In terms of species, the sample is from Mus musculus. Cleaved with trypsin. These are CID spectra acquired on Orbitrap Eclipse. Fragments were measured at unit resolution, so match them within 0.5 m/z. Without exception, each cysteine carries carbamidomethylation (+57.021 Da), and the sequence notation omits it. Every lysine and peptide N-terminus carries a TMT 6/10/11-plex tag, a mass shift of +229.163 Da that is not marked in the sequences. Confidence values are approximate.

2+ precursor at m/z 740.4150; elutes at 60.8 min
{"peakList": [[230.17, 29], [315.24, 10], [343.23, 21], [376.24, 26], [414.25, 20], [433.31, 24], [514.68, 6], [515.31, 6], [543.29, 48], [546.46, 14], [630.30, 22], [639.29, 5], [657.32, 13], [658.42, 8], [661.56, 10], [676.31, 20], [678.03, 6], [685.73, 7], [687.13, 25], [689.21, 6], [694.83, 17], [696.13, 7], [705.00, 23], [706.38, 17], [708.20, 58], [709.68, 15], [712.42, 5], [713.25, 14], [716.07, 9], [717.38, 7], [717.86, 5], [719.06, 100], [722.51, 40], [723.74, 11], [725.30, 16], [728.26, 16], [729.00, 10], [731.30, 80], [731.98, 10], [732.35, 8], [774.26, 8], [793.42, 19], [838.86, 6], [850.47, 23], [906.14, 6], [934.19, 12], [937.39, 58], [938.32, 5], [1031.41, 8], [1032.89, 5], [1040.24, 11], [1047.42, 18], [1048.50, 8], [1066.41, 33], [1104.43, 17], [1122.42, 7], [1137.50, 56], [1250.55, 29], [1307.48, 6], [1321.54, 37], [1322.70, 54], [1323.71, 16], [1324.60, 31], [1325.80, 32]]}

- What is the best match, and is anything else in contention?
  - LAESGSCLGK - 99%

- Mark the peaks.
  {"y_1": 376.24, "y_2": 433.31, "y_3": 546.46, "y_4": 706.38, "y_5": 793.42, "y_6": 850.47, "y_7": 937.39, "y_8": 1066.41, "y_9": 1137.50, "b_1": 343.23, "b_2": 414.25, "b_3": 543.29, "b_4": 630.30, "b_6": 774.26, "b_8": 1047.42, "b_9": 1104.43, "a_1": 315.24, "a_3": 515.31, "prec-18^2": 731.30, "y_7+i": 938.32}

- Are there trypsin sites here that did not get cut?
  No missed cleavages.

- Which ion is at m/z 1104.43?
  That peak, m/z 1104.43, is b_9: the first 9 residues (LAESGSCLG), charge 1+.